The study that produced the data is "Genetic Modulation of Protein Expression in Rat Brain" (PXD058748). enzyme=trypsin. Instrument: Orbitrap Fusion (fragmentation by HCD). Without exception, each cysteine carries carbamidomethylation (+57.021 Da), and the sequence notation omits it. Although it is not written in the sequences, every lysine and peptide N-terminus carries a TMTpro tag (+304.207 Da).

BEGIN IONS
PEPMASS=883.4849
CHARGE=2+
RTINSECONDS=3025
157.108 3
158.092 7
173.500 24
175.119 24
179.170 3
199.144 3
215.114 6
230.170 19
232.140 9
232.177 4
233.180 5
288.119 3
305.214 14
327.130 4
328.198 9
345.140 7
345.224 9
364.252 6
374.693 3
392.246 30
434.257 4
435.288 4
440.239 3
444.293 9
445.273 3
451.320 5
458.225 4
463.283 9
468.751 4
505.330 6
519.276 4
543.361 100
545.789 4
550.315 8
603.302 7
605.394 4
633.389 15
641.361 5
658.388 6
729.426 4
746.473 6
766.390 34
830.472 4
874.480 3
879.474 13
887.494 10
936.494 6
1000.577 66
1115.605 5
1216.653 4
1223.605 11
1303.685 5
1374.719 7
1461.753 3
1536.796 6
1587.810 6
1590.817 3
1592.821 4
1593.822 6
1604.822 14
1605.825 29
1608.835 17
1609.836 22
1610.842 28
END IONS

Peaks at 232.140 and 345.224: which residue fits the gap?
The step is 113.084; leucine or isoleucine (L/I) has residue mass 113.084 and matches it.

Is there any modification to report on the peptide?
None to report.

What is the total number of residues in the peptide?
15 residues.

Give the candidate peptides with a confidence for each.
- SASTDLGTADVVLGR - 99%

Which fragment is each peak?
mz,ion
157.108,y1-H2O
158.092,y1-NH3
175.119,y1
199.144,int(VV)
215.114,y2-NH3
232.140,y2
288.119,int(TAD)
305.214,cleaved tag
328.198,y3-NH3
345.140,int(GTAD)
345.224,y3
364.252,a1
392.246,b1
435.288,a2
444.293,y4
445.273,b2-H2O
463.283,b2
543.361,y5
550.315,b3
641.361,y6-NH3
658.388,y6
729.426,y7
766.390,b5
830.472,y8
874.480,precursor-H2O^2+
879.474,b6
887.494,y9
936.494,b7
1000.577,y10
1115.605,y11
1216.653,y12
1223.605,b10
1303.685,y13
1374.719,y14

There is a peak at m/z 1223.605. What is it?
The ion at m/z 1223.605 is b10, corresponding to the first 10 residues (SASTDLGTAD), charge 1+.

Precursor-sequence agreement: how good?
Using the theoretical m/z of 883.4844, one obtains an error of +0.6 ppm.